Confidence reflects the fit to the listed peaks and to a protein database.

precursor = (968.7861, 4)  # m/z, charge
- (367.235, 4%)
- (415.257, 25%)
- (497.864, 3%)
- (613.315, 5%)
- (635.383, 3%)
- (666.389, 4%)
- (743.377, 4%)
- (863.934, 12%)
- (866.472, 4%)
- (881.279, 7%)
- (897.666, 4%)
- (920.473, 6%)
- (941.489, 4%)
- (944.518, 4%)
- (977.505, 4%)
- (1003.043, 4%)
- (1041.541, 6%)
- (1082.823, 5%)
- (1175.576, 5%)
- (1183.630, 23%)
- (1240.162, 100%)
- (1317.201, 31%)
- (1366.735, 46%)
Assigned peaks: 1240.16 b26 2+, 1366.74 b29 2+, 1317.20 b28 2+, 415.26 y4, 1183.63 b25 2+, 863.93 b19 2+, 920.47 b20 2+, 1041.54 b22 2+, 367.24 internal VLPG
Candidate: VGVAGVM[Oxidation]SHISTGGGASLELLEGKVLPGVIALDEAIPVTV, probability 60%; something unlisted, probability 40%
Measured neutral mass: 3871.115 Da

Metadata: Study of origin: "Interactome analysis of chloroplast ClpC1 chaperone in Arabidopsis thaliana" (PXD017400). This one is from Arabidopsis thaliana. Experimental condition: material: rosette leaf, StrepTactin affinity eluate. Proteolysis was carried out with trypsin. The instrument was Q Exactive.